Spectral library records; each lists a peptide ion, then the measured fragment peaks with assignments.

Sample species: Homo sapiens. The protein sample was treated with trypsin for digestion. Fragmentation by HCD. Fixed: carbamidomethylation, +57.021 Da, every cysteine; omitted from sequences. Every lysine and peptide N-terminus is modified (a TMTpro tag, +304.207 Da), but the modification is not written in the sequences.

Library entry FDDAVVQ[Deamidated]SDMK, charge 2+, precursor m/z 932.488
<pre>
110.071	50
120.081	14 = imm F
136.075	21
158.092	14
175.119	31
187.071	30
227.747	38
230.172	70
232.140	37
232.178	16
233.182	32
241.081	23
259.092	15
298.104	14
304.212	12
305.215	60 = cleaved tag
388.291	22
392.246	15
405.280	13
420.244	15
432.274	14
433.275	36
450.318	14
451.321	100 = y1
560.329	15
561.332	35
564.406	26
567.310	19 = b2
582.361	23 = y2
674.417	23
678.447	19
682.336	48 = b3
687.375	45
749.485	29
753.375	37 = b4
784.422	18 = y4
803.460	30
834.427	13 = b5-H2O
841.386	13
848.556	17
852.441	33 = b5
853.445	46
889.486	12
890.478	12
905.504	13
914.473	15
951.510	18 = b6
952.511	27
991.543	15
997.470	12
1018.526	16
1019.533	36
1080.554	12 = b7
1100.573	13
1118.598	27
1188.623	15
1282.605	13 = b9
1283.625	15
1703.855	30
1705.933	17
1706.912	29
1707.870	14
1709.911	17
1710.932	24
</pre>
Conf.: 98%

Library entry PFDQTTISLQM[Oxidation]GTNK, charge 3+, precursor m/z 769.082
<pre>
110.071	88
120.081	52 = imm F
136.075	63
158.092	11
167.081	12
173.128	22 = IS-CO internal
175.119	48
185.092	13
187.144	10
195.076	15
201.123	20 = IS internal
212.103	10
230.171	25
233.180	12
235.119	14
244.092	24 = DQ internal
258.144	15
259.075	9
272.171	14
284.160	16
305.215	46 = cleaved tag
323.225	10
332.685	21
388.288	34
389.145	10
407.155	17
418.299	15
438.234	28
451.321	100 = y1
479.751	33
488.756	37
508.342	10
538.335	9
549.335	37 = b2
565.363	62 = y2
640.284	12
664.364	60 = b3
664.431	11
666.414	19 = y3
702.450	12
705.420	11 = y4-H2O
723.431	57 = y4
751.314	20
778.372	10
792.420	43 = b4
806.467	19 = y5-CH4SO
849.441	12
870.467	16 = y5
875.447	13
877.434	12
893.467	32 = b5
917.503	12
941.437	13
976.504	42 = b6-H2O
978.615	15
994.516	36 = b6
1075.660	22
1090.596	9
1107.598	13 = b7
1132.681	34
1168.634	16
1176.620	24 = b8-H2O
1177.624	26 = b8-H2O 13C
1194.639	12 = b8
</pre>
Conf.: 99%